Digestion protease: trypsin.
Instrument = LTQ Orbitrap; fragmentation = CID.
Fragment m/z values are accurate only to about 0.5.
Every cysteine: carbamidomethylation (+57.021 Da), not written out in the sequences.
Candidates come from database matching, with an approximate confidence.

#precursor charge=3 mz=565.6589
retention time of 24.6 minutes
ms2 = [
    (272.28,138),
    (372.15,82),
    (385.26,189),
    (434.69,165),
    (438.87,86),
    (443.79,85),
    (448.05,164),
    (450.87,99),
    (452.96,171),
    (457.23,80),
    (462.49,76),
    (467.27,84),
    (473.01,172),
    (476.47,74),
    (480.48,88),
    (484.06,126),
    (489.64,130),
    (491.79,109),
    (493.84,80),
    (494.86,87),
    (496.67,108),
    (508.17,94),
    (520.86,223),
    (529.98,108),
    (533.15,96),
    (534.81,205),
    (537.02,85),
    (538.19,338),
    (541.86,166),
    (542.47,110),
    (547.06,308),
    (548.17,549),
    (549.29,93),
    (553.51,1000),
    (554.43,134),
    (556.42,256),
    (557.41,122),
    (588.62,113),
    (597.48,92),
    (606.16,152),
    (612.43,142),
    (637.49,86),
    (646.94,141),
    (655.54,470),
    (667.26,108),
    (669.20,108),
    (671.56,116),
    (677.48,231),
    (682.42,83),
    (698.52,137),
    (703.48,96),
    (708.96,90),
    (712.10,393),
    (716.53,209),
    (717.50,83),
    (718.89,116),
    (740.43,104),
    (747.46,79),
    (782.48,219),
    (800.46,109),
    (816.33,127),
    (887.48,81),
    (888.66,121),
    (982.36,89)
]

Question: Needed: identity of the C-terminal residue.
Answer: Residue: arginine (R).

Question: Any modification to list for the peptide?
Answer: Negative.

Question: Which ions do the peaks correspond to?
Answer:
272.28: y(2) or b(3)
385.26: y(3)
457.23: y(8)^2+
491.79: b(9)^2+
542.47: b(10)^2+
612.43: y(5)
712.10: y(12)^2+ or b(13)^2+
782.48: b(7)
800.46: y(7)

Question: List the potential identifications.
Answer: LGTRPQEISTQVLPR
How sure: secure, 99%
Not ruled out: none found

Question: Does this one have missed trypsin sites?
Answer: Count: 0.

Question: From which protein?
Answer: Adenylosuccinate lyase (C8U37_11340, A0A2T5IIG7), residues 202 to 216.

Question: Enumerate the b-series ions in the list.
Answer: b7, b9 and b10.

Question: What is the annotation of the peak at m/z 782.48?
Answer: m/z 782.48 = b(7); the first 7 residues (LGTRPQE), charge 1+.